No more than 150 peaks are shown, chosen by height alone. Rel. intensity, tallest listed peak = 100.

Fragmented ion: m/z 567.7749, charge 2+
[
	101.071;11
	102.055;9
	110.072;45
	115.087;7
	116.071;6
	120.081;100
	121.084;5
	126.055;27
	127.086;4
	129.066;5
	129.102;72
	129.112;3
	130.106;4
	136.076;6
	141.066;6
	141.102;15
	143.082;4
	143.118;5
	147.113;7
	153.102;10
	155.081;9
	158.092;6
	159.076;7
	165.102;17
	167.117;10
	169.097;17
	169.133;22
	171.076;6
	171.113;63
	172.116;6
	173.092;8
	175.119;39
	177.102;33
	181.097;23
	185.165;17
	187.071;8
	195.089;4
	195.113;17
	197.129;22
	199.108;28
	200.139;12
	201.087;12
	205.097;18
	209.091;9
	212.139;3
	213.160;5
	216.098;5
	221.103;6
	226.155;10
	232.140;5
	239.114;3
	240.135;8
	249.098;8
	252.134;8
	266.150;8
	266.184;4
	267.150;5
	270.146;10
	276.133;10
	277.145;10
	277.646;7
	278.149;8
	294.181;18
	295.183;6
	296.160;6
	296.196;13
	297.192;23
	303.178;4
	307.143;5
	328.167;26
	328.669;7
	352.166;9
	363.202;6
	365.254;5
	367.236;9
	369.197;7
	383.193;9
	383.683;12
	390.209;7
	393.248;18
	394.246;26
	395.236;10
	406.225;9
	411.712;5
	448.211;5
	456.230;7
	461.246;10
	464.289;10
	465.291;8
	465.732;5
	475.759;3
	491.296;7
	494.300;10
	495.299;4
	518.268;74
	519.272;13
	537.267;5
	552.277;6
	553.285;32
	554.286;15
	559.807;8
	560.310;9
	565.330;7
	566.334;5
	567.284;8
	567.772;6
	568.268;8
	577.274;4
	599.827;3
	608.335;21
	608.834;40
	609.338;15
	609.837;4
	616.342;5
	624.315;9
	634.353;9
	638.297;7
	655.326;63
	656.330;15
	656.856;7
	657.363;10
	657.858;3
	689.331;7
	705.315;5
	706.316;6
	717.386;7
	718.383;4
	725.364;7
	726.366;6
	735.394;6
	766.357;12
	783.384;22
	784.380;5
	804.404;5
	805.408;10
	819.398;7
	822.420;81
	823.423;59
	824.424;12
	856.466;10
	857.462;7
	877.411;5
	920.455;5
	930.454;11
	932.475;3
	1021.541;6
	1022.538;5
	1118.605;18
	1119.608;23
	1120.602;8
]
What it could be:
#1 GFFQHGASQR (confident)
PTMs: none | Calculated monoisotopic mass: 1133.5366 Da | Precursor mass error: -1.2 ppm | Matched intensity: 29% | Cleavages seen: 8 of 9 | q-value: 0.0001 | Neutral mass: 1133.535 Da
Assignments: Q immonium (101.071); H immonium (110.072); F immonium (120.081); F immonium iso1 (121.084); R immonium (129.112); y1-NH3 (158.092); y1 (175.119); a2 (177.102); b2 (205.097); int(GAS) (216.098); y2 (303.178); y6(2+) (328.167); y6(2+) iso1 (328.669); b3 (352.166); y7-H2O(2+) (383.193); y7-NH3(2+) (383.683); y3 (390.209); y4 (461.246); y8(2+) (465.732); y5 (518.268); y5 iso1 (519.272); precursor(2+) (567.772); y6-NH3 (638.297); y6 (655.326); y6 iso1 (656.330); y7-NH3 (766.357); y7 (783.384); y8 (930.454)

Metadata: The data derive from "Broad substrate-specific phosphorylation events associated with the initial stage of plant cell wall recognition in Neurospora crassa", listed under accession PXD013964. Source organism: Neurospora crassa. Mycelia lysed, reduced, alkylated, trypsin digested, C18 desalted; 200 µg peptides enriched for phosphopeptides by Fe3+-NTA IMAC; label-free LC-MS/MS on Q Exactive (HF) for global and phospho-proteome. Sample details: strain: FGSC 2489; genotype: wild type; medium: Vogel's salts, pre-grown on 2% sucrose; treatment: glucomannodextrins; dose: 2 mM; time: 2 minute. Digestion enzyme: trypsin.